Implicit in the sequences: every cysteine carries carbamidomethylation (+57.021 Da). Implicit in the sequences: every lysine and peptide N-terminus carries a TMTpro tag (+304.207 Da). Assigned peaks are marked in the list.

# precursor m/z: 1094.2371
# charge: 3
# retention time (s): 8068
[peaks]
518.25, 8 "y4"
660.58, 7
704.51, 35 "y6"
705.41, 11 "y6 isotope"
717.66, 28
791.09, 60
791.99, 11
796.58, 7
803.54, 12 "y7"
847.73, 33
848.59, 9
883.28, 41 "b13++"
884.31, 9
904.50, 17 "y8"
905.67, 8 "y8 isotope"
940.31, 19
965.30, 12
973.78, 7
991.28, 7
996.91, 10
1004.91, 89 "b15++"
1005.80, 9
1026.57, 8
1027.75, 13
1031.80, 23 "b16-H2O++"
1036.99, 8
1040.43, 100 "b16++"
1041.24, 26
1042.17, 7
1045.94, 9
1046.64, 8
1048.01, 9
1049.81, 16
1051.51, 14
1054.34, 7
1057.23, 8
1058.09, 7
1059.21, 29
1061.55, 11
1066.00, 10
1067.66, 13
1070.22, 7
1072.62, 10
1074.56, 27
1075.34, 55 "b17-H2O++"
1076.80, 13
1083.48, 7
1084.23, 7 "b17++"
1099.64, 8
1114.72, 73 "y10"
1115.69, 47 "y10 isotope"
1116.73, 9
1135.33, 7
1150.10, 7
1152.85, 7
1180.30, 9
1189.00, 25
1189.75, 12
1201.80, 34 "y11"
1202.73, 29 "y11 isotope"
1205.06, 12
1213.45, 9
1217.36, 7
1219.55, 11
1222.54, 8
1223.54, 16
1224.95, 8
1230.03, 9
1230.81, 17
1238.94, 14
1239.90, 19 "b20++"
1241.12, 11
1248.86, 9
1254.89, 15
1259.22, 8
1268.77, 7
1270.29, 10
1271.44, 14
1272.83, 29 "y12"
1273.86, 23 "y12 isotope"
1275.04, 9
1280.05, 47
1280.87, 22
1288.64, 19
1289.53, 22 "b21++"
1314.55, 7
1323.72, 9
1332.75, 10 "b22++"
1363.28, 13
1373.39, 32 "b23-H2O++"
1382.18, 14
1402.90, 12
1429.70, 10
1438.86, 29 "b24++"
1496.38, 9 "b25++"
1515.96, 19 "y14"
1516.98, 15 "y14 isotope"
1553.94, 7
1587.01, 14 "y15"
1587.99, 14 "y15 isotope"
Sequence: LHLQ[Deamidated]STDYGNFLANEASPLTVSVIDDR
Reliability: low, 40%
Also possible: LHLQSTDYGN[Deamidated]FLANEASPLTVSVIDDR [very low, 25%]; LHLQSTDYGNFLAN[Deamidated]EASPLTVSVIDDR [very low, 20%]
Positional isomers that this scan does not fully resolve.
Protein: V-type proton ATPase subunit d 1 (ATP6V0D1, P61421) | Taxon: Homo sapiens

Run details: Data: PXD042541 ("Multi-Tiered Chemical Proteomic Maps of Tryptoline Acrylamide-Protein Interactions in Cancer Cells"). Origin (species): Homo sapiens. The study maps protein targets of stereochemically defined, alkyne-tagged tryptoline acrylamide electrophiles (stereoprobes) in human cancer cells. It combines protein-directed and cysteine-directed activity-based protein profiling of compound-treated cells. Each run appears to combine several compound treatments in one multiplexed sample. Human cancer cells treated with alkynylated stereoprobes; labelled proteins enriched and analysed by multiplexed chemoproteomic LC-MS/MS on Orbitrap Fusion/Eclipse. Sample conditions: strain: Ramos; material: cells. The digestion used trypsin. Peptide fragmentation: CID. Fragments were measured at unit resolution, so match them within 0.5 m/z.